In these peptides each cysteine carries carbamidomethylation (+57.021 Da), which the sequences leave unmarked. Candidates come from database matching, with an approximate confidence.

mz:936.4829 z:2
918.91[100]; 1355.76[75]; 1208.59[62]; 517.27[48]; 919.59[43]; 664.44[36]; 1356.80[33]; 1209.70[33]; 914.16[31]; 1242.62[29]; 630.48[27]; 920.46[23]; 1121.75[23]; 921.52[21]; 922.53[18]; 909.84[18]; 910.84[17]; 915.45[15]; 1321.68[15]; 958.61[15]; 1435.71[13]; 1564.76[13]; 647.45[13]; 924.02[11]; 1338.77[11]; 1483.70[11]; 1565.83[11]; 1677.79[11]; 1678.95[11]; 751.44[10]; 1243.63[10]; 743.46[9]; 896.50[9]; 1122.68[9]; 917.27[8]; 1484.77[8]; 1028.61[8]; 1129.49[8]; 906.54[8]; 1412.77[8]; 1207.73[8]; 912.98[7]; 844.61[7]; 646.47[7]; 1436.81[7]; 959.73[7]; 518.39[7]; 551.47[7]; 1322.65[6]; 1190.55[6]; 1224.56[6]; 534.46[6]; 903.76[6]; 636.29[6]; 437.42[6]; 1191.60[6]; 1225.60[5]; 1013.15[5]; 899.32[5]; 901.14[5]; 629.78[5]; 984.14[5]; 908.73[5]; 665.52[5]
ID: GHLENISYNTLIGAQNK [99%]
Modifications: none; Elemental formula: C81H130N24O27; Explained intensity: 66%; Cleavages seen: 13 of 16; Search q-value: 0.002; Organism: Saccharomyces cerevisiae; Residues the ladder does not order: G1-H2, Q15-K17
Interpreted peaks: 1355.76 b12, 1208.59 y11, 517.27 y5, 664.44 b6, 1356.80 b12 isotope, 1209.70 y11 isotope, 914.16 b8, 1242.62 b11, 630.48 y6, 1121.75 y10, 1321.68 y12, 958.61 y9, 1435.71 y13, 1564.76 y14, 647.45 b6-NH3, 1338.77 b12-NH3, 1483.70 b14, 1565.83 y14 isotope, 1677.79 y15, 1678.95 y15 isotope, 751.44 b7, 1243.63 b11 isotope, 743.46 y7, 896.50 b8-H2O, 1122.68 y10 isotope, 1484.77 b14 isotope, 1028.61 b9, 1129.49 b10, 1412.77 b13, 844.61 y8, 646.47 b6-H2O, 1436.81 y13 isotope, 959.73 y9 isotope, 518.39 y5 isotope, 551.47 b5, 1322.65 y12 isotope, 1190.55 y11-H2O, 1224.56 b11-H2O, 534.46 b5-NH3, 636.29 a6, 437.42 b4, 665.52 b6 isotope

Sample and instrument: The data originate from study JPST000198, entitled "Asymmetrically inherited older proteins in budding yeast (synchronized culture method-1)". Species of origin: Saccharomyces cerevisiae. Sample conditions: material: mother cells; treatment: alpha-factor synchronization; time: one cell cycle after G1 release; fraction: fraction 16. The enzyme used for digestion was trypsin. Spectra from LTQ Orbitrap. Fragment masses are of low resolution, good to about 0.5 m/z.